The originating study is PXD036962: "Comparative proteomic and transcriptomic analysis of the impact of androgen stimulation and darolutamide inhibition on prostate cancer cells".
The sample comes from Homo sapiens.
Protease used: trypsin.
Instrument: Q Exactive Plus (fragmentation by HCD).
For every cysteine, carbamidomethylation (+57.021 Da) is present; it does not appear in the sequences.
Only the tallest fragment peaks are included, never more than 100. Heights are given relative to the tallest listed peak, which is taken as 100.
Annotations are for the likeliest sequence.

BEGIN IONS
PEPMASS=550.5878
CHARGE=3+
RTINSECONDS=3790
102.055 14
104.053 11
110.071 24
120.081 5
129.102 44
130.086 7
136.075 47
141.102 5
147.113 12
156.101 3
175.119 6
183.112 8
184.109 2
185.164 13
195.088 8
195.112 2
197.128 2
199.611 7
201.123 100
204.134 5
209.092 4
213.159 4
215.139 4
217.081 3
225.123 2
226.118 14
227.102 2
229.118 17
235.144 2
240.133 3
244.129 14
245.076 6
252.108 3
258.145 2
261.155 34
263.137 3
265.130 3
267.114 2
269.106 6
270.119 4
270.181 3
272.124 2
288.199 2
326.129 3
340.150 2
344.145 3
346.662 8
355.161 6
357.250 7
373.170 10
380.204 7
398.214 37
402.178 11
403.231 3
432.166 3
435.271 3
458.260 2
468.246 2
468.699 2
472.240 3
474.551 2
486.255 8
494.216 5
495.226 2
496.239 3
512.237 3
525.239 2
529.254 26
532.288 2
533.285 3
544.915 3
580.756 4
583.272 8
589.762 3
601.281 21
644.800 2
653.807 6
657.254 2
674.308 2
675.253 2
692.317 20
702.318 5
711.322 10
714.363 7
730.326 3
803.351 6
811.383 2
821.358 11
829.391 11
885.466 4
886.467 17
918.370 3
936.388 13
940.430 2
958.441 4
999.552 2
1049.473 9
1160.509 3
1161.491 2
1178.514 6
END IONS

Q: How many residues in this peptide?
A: A total of 14 residues.

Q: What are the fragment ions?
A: 102.055 (imm. E), 104.053 (imm. M), 110.071 (imm. H), 129.102 (y1-H2O), 130.086 (y1-NH3), 136.075 (imm. Y), 147.113 (y1), 195.088 (internal HG), 199.611 (y4++), 201.123 (a2), 204.134 (y2), 217.081 (internal DE-CO), 229.118 (b2), 240.133 (internal KE-H2O), 244.129 (y3-NH3), 245.076 (internal DE), 252.108 (internal HGG), 258.145 (internal KE), 261.155 (y3), 265.130 (y5++), 269.106 (internal MH), 326.129 (internal MHG), 344.145 (b3), 346.662 (y6++), 355.161 (internal DKE-H2O), 373.170 (internal DKE), 380.204 (y4-H2O), 398.214 (y4), 402.178 (y7-H2O++), 432.166 (internal YMH), 468.699 (y8++), 472.240 (b4), 474.551 (y12+++), 486.255 (internal LDKE), 525.239 (y9++), 529.254 (y5), 544.915 (parent-NH3+++), 580.756 (y10-H2O++), 583.272 (b5-H2O), 589.762 (y10++), 601.281 (b5), 644.800 (y11-H2O++), 653.807 (y11++), 692.317 (y6), 702.318 (y12-H2O++), 711.322 (y12++), 714.363 (b6), 803.351 (y7-H2O), 811.383 (b7-H2O), 821.358 (y7), 829.391 (b7), 918.370 (y8-H2O), 936.388 (y8), 940.430 (b8-H2O), 958.441 (b8), 1049.473 (y9), 1160.509 (y10-H2O), 1161.491 (y10-NH3), 1178.514 (y10)

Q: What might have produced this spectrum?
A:
#1 DLDKELDEYMHGGK, high, 99%